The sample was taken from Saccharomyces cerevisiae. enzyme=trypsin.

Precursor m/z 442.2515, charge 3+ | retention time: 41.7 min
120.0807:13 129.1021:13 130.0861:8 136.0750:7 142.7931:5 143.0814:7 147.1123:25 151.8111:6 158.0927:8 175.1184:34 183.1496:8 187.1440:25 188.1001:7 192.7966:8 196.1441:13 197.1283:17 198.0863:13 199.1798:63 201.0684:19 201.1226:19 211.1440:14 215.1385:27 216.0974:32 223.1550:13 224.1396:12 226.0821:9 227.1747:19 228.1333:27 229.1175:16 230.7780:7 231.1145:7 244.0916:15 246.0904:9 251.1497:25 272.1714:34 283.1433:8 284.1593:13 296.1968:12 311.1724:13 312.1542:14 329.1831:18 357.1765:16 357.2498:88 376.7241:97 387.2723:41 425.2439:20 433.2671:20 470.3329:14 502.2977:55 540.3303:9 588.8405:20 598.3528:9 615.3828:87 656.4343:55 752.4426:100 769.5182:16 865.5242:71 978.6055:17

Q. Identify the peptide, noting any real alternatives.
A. MNTLLHLDVIR - 99%

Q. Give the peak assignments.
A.
mz,ion
158.0927,y1-NH3
175.1184,y1
187.1440,int TL-CO
197.1283,int TL-H2O
198.0863,int NT-H2O
199.1798,int LL-CO
201.1226,int LD-CO
215.1385,int TL
216.0974,int NT
223.1550,int LH-CO
227.1747,int LL
229.1175,int LD
246.0904,b2
251.1497,int LH
311.1724,int NTL-H2O
329.1831,int NTL
376.7241,y6²⁺
387.2723,y3
433.2671,y7²⁺
502.2977,y4
540.3303,y9²⁺
588.8405,y10-NH3²⁺
598.3528,y5-NH3
615.3828,y5
752.4426,y6
865.5242,y7
978.6055,y8

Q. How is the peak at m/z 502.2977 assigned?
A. At m/z 502.2977: y4, corresponding to the last 4 residues (DVIR), charge 1+.

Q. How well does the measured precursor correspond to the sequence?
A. Compared with the calculated m/z (442.2517), the error amounts to -0.5 ppm.

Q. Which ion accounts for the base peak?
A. The ion y6 gives the peak at m/z 752.4426; it corresponds to the last 6 residues (HLDVIR), charge 1+.